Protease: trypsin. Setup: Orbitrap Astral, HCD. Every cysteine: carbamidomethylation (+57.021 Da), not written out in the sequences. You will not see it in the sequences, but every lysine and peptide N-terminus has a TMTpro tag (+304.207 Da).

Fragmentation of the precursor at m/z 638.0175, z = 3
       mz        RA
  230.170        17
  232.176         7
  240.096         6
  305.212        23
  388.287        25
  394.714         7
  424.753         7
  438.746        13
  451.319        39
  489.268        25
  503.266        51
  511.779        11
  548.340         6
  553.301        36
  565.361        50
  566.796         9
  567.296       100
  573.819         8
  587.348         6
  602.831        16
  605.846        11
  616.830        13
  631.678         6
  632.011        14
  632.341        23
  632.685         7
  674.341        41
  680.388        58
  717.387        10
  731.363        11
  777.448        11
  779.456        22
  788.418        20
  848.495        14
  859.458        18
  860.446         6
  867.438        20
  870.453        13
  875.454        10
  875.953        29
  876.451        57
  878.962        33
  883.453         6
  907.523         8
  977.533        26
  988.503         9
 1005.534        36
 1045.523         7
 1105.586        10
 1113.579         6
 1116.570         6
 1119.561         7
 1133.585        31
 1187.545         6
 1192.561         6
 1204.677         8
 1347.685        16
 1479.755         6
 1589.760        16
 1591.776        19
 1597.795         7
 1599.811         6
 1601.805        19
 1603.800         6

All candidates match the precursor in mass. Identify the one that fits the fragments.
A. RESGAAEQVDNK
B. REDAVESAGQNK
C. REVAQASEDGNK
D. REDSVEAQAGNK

Candidate A. b and y ions that find a matching peak: 14 for A, 5 for B, 5 for C and 5 for D.

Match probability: 99%
Ions assigned: {"451.319": "y1", "565.361": "y2", "680.388": "y3", "779.456": "y4", "907.523": "y5", "438.746": "b6^2", "1005.534": "b7", "503.266": "b7^2", "1133.585": "b8", "567.296": "b8^2", "616.830": "b9^2", "1347.685": "b10", "674.341": "b10^2", "731.363": "b11^2", "548.340": "y2-17", "717.387": "b4-17", "788.418": "b5-17", "394.714": "b5-17^2", "859.458": "b6-17", "988.503": "b7-17", "977.533": "a7", "1105.586": "a8", "632.011": "precursor-18^3", "632.341": "precursor-17^3", "305.212": "cleaved tag"}